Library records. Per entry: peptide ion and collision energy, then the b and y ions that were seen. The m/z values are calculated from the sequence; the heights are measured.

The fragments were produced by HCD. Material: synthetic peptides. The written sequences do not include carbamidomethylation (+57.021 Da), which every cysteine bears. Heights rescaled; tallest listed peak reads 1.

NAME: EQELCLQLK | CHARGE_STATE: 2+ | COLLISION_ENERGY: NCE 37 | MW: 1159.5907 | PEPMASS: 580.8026
mass/charge Rel. Int.   annotation
===================================
147.113     0.421       y(1)
258.108     0.238       b(2)
260.197     0.546       y(2)
331.189     0.044       y(5)^2+
387.151     0.063       b(3)
387.731     0.023       y(6)^2+
388.255     0.369       y(3)
452.252     0.007       y(7)^2+
500.235     0.006       b(4)
501.340     0.586       y(4)
660.266     0.006       b(5)
661.370     1.000       y(5)
774.454     0.453       y(6)
903.497     0.379       y(7)
1031.555    0.005       y(8)
$$$$

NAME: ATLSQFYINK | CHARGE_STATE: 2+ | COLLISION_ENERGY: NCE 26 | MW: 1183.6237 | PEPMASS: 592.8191
mass/charge Rel. Int.   annotation
===================================
147.113     0.062       y(1)
173.092     0.260       b(2)
261.156     0.254       y(2)
286.176     0.021       b(3)
373.208     0.068       b(4)
374.240     0.147       y(3)
406.719     0.041       y(6)^2+
450.235     0.036       y(7)^2+
501.267     0.023       b(5)
506.777     0.174       y(8)^2+
537.303     0.204       y(4)
557.301     0.042       y(9)^2+
648.335     0.032       b(6)
684.372     0.347       y(5)
811.398     0.024       b(7)
812.430     0.281       y(6)
899.462     1.000       y(7)
924.483     0.014       b(8)
1012.546    0.465       y(8)
1038.526    0.007       b(9)
1113.594    0.017       y(9)
$$$$

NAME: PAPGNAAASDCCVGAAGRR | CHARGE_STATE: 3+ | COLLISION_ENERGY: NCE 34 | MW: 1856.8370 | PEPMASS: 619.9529
mass/charge Rel. Int.   annotation
===================================
169.097     0.201       b(2)
175.119     0.061       y(1)
503.737     0.245       y(9)^2+
604.767     0.116       y(11)^2+
640.285     0.280       y(12)^2+
675.804     0.421       y(13)^2+
711.322     0.255       y(14)^2+
768.344     0.241       y(15)^2+
796.854     0.593       y(16)^2+
845.381     1.000       y(17)^2+
880.899     0.134       y(18)^2+
$$$$

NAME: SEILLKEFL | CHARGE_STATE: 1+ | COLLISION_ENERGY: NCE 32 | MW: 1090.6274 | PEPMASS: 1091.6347
mass/charge Rel. Int.   annotation
===================================
132.102     0.009       y(1)
217.082     0.239       b(2)
279.170     0.020       y(2)
330.166     1.000       b(3)
408.213     0.013       y(3)
443.250     0.694       b(4)
536.308     0.289       y(4)
556.334     0.186       b(5)
649.392     0.111       y(5)
684.429     0.028       b(6)
762.476     0.034       y(6)
813.472     0.441       b(7)
875.560     0.012       y(7)
960.540     0.149       b(8)
$$$$

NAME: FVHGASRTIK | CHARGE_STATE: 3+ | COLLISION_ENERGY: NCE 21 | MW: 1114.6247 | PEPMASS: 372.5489
mass/charge Rel. Int.   annotation
===================================
147.113     0.023       y(1)
247.144     0.067       b(2)
338.211     0.004       y(6)^2+
366.722     0.166       y(7)^2+
378.201     0.005       b(7)^2+
384.203     0.049       b(3)
428.725     0.032       b(8)^2+
435.251     1.000       y(8)^2+
484.785     0.130       y(9)^2+
675.415     0.011       y(6)
732.436     0.055       y(7)
856.442     0.003       b(8)
$$$$

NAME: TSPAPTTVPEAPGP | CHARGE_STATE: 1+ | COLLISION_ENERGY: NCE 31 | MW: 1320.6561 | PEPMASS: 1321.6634
mass/charge Rel. Int.   annotation
===================================
116.071     0.064       y(1)
173.092     0.083       y(2)
270.145     1.000       y(3)
341.182     0.333       y(4)
567.277     0.612       y(6)
755.393     0.284       b(8)
$$$$

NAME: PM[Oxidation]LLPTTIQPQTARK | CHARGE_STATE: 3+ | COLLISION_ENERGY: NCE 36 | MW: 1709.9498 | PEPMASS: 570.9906
mass/charge Rel. Int.   annotation
===================================
147.113     0.151       y(1)
245.095     0.154       b(2)
303.214     0.012       y(2)
350.709     0.126       y(6)^2+
358.180     0.282       b(3)
471.264     0.358       b(4)
475.299     0.095       y(4)
568.316     0.016       b(5)
603.357     0.094       y(5)
669.364     0.026       b(6)
700.410     1.000       y(6)
770.412     0.129       b(7)
828.469     0.213       y(7)
941.553     0.048       y(8)
1042.600    0.027       y(9)
1240.701    0.013       y(11)
$$$$

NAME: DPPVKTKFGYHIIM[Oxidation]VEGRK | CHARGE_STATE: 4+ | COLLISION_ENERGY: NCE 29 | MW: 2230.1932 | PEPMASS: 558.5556
mass/charge Rel. Int.   annotation
===================================
147.113     0.393       y(1)
213.087     0.146       b(2)
360.235     0.065       y(3)
366.874     0.048       y(9)^3+
368.195     0.074       y(6)^2+
424.737     0.059       y(7)^2+
489.278     0.127       y(4)
537.303     0.072       b(5)
549.808     0.254       y(9)^2+
588.346     0.148       y(5)
608.338     0.117       y(15)^3+
631.340     0.075       y(10)^2+
638.351     0.076       b(6)
641.361     0.141       y(16)^3+
659.850     0.103       y(11)^2+
673.712     1.000       y(17)^3+
692.375     0.112       b(12)^2+
733.385     0.151       y(12)^2+
735.382     0.172       y(6)
847.956     0.105       y(14)^2+
848.466     0.124       y(7)
912.003     0.091       y(15)^2+
$$$$

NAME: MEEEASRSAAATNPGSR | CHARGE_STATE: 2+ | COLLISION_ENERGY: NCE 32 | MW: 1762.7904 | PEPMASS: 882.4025
mass/charge Rel. Int.   annotation
===================================
175.119     0.230       y(1)
261.090     0.151       b(2)
262.151     0.027       y(2)
390.133     0.113       b(3)
416.225     0.370       y(4)
496.211     0.026       b(9)^2+
519.176     0.070       b(4)
530.268     0.107       y(5)
544.284     0.036       y(11)^2+
587.800     0.041       y(12)^2+
590.213     0.037       b(5)
623.318     0.574       y(13)^2+
631.316     0.110       y(6)
687.840     0.513       y(14)^2+
702.353     0.117       y(7)
752.361     1.000       y(15)^2+
773.390     0.144       y(8)
816.882     0.041       y(16)^2+
833.346     0.112       b(7)
844.427     0.159       y(9)
920.378     0.052       b(8)
931.459     0.375       y(10)
991.415     0.059       b(9)
1062.452    0.066       b(10)
1133.489    0.084       b(11)
1234.537    0.099       b(12)
1348.580    0.456       b(13)
1502.654    0.034       b(15)
1589.686    0.098       b(16)
$$$$

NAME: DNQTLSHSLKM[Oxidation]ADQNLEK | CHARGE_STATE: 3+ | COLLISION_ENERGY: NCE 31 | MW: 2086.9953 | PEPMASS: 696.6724
mass/charge Rel. Int.   annotation
===================================
147.113     0.492       y(1)
230.077     0.675       b(2)
276.155     0.382       y(2)
358.136     0.367       b(3)
389.239     0.125       y(3)
459.183     0.219       b(4)
482.724     0.078       y(8)^2+
503.282     0.133       y(4)
546.771     0.184       y(9)^2+
572.267     0.030       b(5)
603.313     0.108       y(10)^2+
631.341     0.468       y(5)
636.306     0.026       b(11)^2+
646.829     0.133       y(11)^2+
715.359     0.300       y(12)^2+
729.338     0.085       b(13)^2+
746.368     0.288       y(6)
758.875     0.744       y(13)^2+
796.358     0.105       b(7)
815.417     0.687       y(14)^2+
817.405     0.497       y(7)
850.389     0.124       b(15)^2+
865.941     1.000       y(15)^2+
883.390     0.102       b(8)
929.970     0.253       y(16)^2+
964.440     0.386       y(8)
996.474     0.157       b(9)
1092.535    0.116       y(9)
1124.569    0.047       b(10)
1292.651    0.092       y(11)
$$$$

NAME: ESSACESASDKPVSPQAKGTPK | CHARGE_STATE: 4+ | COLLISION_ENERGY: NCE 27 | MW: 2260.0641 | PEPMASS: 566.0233
mass/charge Rel. Int.   annotation
===================================
217.082     0.061       b(2)
413.743     0.102       y(8)^2+
457.259     0.032       y(9)^2+
480.600     0.057       y(14)^3+
504.279     0.083       y(15)^3+
533.290     0.332       y(16)^3+
555.319     0.139       y(11)^2+
576.304     0.571       y(17)^3+
619.367     0.041       y(12)^2+
629.647     1.000       y(18)^3+
653.326     0.237       y(19)^3+
682.337     0.129       y(20)^3+
711.348     0.080       y(21)^3+
720.396     0.038       y(14)^2+
799.431     0.139       y(16)^2+
863.952     0.064       y(17)^2+
$$$$

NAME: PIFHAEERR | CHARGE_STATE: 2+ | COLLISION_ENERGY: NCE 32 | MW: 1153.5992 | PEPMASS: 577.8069
mass/charge Rel. Int.   annotation
===================================
175.119     0.983       y(1)
211.144     0.606       b(2)
331.220     0.528       y(2)
358.213     0.181       b(3)
399.204     0.374       y(6)^2+
460.263     0.217       y(3)
472.738     1.000       y(7)^2+
495.271     0.168       b(4)
529.281     0.337       y(8)^2+
566.309     0.143       b(5)
589.305     0.117       y(4)
660.342     0.261       y(5)
695.351     0.203       b(6)
797.401     0.220       y(6)
824.394     0.336       b(7)
944.470     0.224       y(7)
980.495     0.270       b(8)
$$$$

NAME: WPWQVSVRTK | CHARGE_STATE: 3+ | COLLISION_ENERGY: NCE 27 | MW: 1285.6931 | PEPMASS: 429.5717
mass/charge Rel. Int.   annotation
===================================
147.113     0.068       y(1)
248.160     0.026       y(2)
284.139     0.240       b(2)
295.685     0.108       y(5)^2+
345.219     0.079       y(6)^2+
404.262     0.089       y(3)
409.248     0.120       y(7)^2+
470.219     0.035       b(3)
502.288     0.231       y(8)^2+
503.330     0.141       y(4)
520.277     0.012       b(8)^2+
550.814     1.000       y(9)^2+
570.801     0.122       b(9)^2+
590.362     0.650       y(5)
598.277     0.121       b(4)
689.430     0.352       y(6)
697.346     0.056       b(5)
817.489     0.296       y(7)
1003.568    0.041       y(8)
$$$$

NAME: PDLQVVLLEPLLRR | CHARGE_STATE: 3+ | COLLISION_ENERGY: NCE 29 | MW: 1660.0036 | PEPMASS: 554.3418
mass/charge Rel. Int.   annotation
===================================
175.119     0.072       y(1)
213.087     0.699       b(2)
326.171     0.256       b(3)
327.724     0.308       y(5)^2+
331.220     0.002       y(2)
392.245     0.048       y(6)^2+
444.304     0.007       y(3)
448.787     0.102       y(7)^2+
454.230     0.230       b(4)
505.329     0.243       y(8)^2+
553.298     0.143       b(5)
554.864     0.886       y(9)^2+
557.388     0.006       y(4)
604.398     0.957       y(10)^2+
652.366     0.057       b(6)
654.441     0.090       y(5)
668.427     0.820       y(11)^2+
724.969     1.000       y(12)^2+
743.953     0.008       b(13)^2+
765.451     0.051       b(7)
782.483     0.979       y(13)^2+
783.484     0.155       y(6)
878.535     0.013       b(8)
896.568     0.007       y(7)
1007.577    0.014       b(9)
1009.652    0.006       y(8)
1108.720    0.004       y(9)
$$$$